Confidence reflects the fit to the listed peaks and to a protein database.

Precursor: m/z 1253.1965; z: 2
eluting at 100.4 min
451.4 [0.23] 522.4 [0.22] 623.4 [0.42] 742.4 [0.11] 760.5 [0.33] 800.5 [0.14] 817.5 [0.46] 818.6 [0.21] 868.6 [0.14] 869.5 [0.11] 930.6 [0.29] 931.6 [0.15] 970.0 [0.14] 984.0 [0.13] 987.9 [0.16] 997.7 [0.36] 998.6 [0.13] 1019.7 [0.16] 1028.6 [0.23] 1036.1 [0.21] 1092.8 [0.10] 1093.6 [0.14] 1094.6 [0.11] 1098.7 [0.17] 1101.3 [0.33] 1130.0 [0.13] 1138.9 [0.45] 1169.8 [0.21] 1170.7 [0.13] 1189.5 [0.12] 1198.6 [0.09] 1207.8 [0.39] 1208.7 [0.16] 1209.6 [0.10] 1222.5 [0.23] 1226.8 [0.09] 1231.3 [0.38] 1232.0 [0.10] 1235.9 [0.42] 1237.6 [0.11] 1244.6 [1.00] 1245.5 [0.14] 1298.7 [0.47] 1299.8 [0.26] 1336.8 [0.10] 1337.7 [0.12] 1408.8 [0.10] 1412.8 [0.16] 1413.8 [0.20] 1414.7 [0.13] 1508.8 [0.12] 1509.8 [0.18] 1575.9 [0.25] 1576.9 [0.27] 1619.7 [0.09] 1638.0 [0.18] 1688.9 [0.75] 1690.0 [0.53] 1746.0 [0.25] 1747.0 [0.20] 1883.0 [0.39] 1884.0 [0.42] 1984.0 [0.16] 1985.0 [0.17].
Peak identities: 451.4 -> y1; 522.4 -> y2; 623.4 -> y3; 742.4 -> y4-H2O; 760.5 -> y4; 800.5 -> y5-NH3; 817.5 -> y5; 818.6 -> y5 isotope; 868.6 -> b2; 930.6 -> y6; 931.6 -> y6 isotope; 997.7 -> b3; 998.6 -> b3 isotope; 1093.6 -> y7; 1094.6 -> y7 isotope; 1098.7 -> b4; 1169.8 -> b5; 1170.7 -> b5 isotope; 1207.8 -> y8; 1208.7 -> y8 isotope; 1244.6 -> prec-H2O^2+; 1298.7 -> b6; 1299.8 -> b6 isotope; 1336.8 -> y9; 1412.8 -> b7; 1508.8 -> y11; 1575.9 -> b8; 1576.9 -> b8 isotope; 1688.9 -> b9; 1690.0 -> b9 isotope; 1746.0 -> b10; 1747.0 -> b10 isotope; 1883.0 -> b11; 1884.0 -> b11 isotope; 1984.0 -> b12; 1985.0 -> b12 isotope
Call: [+304.2071]-MK[+304.2071]ETAENYLGHTAK[+304.2071] [confident, 99%]
Calculated monoisotopic mass: 2504.3879 Da
Precursor error: -3.8 ppm
Share of listed intensity explained: 67%
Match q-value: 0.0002
From protein: Stress-70 protein, mitochondrial (HSPA9, P38646)
Protein's organism: Homo sapiens
Observed mass: 2504.378 Da
Residues whose order the peaks leave open: M1-K2

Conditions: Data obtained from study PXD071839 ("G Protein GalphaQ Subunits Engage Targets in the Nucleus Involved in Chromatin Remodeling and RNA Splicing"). The sample is from Homo sapiens. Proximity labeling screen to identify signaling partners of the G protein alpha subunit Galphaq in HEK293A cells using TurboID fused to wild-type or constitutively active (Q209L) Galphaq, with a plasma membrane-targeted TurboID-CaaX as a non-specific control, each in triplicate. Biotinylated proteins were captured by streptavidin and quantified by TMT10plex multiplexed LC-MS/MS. Recorded for this sample: strain: HEK293A; material: cells; extract: streptavidin pulldown of biotinylated proteins; multiplexed conditions: Galphaq(Q209L)-TurboID, Galphaq(wild type)-TurboID, TurboID-CaaX control. Protein cleavage by trypsin. Instrument: Orbitrap Fusion (fragmentation by CID). Fragment m/z values are accurate only to about 0.5.